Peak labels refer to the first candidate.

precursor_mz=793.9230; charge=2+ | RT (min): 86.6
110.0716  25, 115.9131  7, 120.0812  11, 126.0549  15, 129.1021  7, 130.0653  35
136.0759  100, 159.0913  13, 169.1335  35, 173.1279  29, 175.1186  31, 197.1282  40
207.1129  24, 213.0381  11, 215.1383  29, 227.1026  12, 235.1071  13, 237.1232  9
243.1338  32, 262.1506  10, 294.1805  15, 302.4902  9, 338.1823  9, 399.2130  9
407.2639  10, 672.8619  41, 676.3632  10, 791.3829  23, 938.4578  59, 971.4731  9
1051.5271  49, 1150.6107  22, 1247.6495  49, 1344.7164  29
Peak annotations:
  175.1186 y1
  262.1506 y2
  676.3632 y6
  791.3829 y7
  938.4578 y8
  1150.6107 y10
  1344.7164 y12
  672.8619 y12(2+)
  243.1338 b2
  215.1383 a2
  169.1335 int(PV-CO)
  197.1282 int(PV)
  227.1026 int(EP)
  294.1805 int(PPV)
  407.2639 int(PPVI)
  120.0812 imm(F)
Top hit: LEPPVIFDTELASR
Estimated confidence: secure
Other contenders: none found
Theoretical neutral mass: 1585.8352 Da; Explained intensity: 49%; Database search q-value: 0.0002; Neutral mass: 1585.831 Da

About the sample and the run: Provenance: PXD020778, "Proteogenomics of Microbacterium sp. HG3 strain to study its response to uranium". Sampled organism(s): Microbacterium sp. Sample conditions: strain: HG3. Digestion protease: trypsin. Which instrument? Q Exactive HF.